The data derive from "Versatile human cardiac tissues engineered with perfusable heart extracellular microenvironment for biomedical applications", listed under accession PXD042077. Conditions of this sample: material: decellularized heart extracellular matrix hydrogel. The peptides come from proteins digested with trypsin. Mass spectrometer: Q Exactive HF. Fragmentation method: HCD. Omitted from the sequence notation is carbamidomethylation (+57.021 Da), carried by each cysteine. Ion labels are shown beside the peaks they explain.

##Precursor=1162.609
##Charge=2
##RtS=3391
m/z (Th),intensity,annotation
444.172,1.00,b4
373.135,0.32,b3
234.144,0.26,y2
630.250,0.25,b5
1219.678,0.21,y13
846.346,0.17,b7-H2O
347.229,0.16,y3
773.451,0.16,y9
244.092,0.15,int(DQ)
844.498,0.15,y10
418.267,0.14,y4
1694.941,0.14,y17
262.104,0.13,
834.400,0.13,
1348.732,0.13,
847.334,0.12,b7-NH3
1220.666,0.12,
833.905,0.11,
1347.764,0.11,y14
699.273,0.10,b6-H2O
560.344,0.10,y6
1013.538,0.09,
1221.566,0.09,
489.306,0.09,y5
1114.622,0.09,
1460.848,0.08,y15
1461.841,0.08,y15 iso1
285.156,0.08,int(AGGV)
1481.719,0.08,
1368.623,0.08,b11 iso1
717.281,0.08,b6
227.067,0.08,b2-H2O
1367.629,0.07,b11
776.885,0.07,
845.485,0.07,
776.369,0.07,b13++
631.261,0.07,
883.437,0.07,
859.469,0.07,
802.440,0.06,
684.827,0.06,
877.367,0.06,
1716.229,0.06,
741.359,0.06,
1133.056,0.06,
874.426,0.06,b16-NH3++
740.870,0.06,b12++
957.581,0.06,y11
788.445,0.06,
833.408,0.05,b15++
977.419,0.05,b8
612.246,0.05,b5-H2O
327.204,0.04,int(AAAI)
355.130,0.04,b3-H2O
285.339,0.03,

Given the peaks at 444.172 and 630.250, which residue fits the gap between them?
Here the gap is 186.078, a match for tryptophan (W) with its residue mass of 186.079.

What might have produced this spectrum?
{"(ac)-SDQAWSFLKDFLAGGVAAAISK": 0.90}

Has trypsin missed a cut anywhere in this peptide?
Missed after K9; count 1.

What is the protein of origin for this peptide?
ADP/ATP translocase (SLC25A4, A0A4X1VRN7), residues 2 to 23.